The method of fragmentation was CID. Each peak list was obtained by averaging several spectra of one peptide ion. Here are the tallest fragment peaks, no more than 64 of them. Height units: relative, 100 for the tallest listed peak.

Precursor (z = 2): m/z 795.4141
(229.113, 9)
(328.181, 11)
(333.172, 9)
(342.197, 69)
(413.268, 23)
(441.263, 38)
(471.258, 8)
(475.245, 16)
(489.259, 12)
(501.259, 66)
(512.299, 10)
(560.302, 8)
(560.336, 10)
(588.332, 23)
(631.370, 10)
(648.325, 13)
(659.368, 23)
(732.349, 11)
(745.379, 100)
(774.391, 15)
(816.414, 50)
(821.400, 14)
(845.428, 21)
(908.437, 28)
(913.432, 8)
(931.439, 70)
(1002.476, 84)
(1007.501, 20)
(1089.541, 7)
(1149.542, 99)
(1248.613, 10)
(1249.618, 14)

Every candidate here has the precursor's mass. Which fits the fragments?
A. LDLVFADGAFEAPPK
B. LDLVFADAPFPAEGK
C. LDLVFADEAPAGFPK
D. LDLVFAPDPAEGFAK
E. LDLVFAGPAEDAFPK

Answer: B

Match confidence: 0.99
Interpreted peaks:
333.17,y3
501.26,y5
648.33,y6
745.38,y7
816.41,y8
931.44,y9
1002.48,y10
1149.54,y11
1248.61,y12
229.11,b2
342.20,b3
441.26,b4
588.33,b5
659.37,b6
774.39,b7
845.43,b8
1089.54,b10
913.43,y9-H2O
413.27,a4
560.34,a5
631.37,a6
328.18,internal DLV
475.25,internal DLVF
1249.62,y12 iso1